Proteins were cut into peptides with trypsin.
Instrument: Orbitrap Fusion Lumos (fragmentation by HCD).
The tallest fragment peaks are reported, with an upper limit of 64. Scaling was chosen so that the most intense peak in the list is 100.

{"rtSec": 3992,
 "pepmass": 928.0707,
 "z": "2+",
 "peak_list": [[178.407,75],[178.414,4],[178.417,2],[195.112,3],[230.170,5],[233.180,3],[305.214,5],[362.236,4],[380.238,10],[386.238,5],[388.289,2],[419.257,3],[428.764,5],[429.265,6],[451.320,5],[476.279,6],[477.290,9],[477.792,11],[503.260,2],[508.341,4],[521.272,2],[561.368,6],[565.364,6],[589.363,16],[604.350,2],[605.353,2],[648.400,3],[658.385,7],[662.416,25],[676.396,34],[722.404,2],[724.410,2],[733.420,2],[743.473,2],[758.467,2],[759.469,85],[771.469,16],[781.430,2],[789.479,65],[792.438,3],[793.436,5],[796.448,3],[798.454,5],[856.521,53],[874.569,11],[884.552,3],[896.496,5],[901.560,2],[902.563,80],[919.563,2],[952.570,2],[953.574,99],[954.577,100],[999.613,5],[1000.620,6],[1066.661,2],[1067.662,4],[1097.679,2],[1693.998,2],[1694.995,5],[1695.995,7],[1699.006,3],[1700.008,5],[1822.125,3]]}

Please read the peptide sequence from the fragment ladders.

Taking the precursor at m/z 928.0707 with its charge of 2+, we get a neutral mass of 1854.127 Da.

For the y series, read from the C-terminus and start from water plus a proton (19.018):
y1 451.320: +432.302 = K(+304.21)
y2 508.341: +57.021 = G
y3 565.364: +57.023 = G
y4 662.416: +97.052 = P
y5 759.469: +97.053 = P
y6 856.521: +97.052 = P
y7 953.574: +97.053 = P
y8 1066.661: +113.087 = L/I
Difference between MH+ and the last y ion: 788.47 = residues not identified by this step

In the b series, reading runs from the N-terminus and begins at a proton (1.007):
b1 362.236: +361.229 = G with the terminal +304.21
b2 419.257: +57.021 = G
b3 476.279: +57.022 = G
b4 589.363: +113.084 = L/I
b5 676.396: +87.033 = S
b6 789.479: +113.083 = L/I
b7 902.563: +113.084 = L/I
b8 999.613: +97.050 = P

The spectrum is assigned to [TMTpro]-GGGLSLLPPPPGGK[TMTpro], calculated mass 1854.122 Da. The ladders do not distinguish L from I.

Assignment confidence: near certain, 99%
Explained peaks: int. PP (195.112) | cleaved tag (305.214) | b1 (362.236) | b2 (419.257) | y1 (451.320) | b3 (476.279) | y7^2 (477.290) | int. PPPPGG (503.260) | y2 (508.341) | a4 (561.368) | y3 (565.364) | b4 (589.363) | a5 (648.400) | b5-H2O (658.385) | y4 (662.416) | b5 (676.396) | y5 (759.469) | b6-H2O (771.469) | b6 (789.479) | y6 (856.521) | a7 (874.569) | b7-H2O (884.552) | b7 (902.563) | precursor-NH3^2 (919.563) | y7 (953.574) | y7+i (954.577) | b8 (999.613) | y8 (1066.661)